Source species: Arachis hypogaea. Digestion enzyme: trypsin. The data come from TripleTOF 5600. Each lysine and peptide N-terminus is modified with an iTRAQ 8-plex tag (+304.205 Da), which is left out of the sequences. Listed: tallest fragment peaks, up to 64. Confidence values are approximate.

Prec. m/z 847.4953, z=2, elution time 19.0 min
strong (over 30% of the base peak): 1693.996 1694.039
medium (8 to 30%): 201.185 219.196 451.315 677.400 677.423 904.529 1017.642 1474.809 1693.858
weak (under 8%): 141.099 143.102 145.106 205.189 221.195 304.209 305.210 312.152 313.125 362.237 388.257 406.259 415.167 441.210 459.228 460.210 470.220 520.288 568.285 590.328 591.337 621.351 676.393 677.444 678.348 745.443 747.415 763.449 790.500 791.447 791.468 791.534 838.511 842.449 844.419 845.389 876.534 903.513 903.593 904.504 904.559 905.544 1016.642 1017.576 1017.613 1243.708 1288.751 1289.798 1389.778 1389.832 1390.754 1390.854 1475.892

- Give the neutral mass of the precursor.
  1692.976 Da = 2 × (m/z − 1.00728).

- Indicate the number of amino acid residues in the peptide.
  The peptide is 10 residues long.

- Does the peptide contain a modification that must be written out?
  No, there is none to report.

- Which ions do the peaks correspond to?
  intact tag (305.21), b1 (406.26), y1 (451.32), b3 (621.35), y3 (677.42), y4 (790.50), b5 (791.45), precursor-H2O^2 (838.51), y5 (903.59), b6 (904.53), y6 (1016.64), b7 (1017.61), b9 (1243.71), y9 (1288.75)

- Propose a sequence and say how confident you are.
  TNTGILLPEK
ID confidence: 0.99
Runners-up: -

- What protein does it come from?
  Protein groES (Ahy_A02g007804, A0A445EDG5), residues 23 to 32.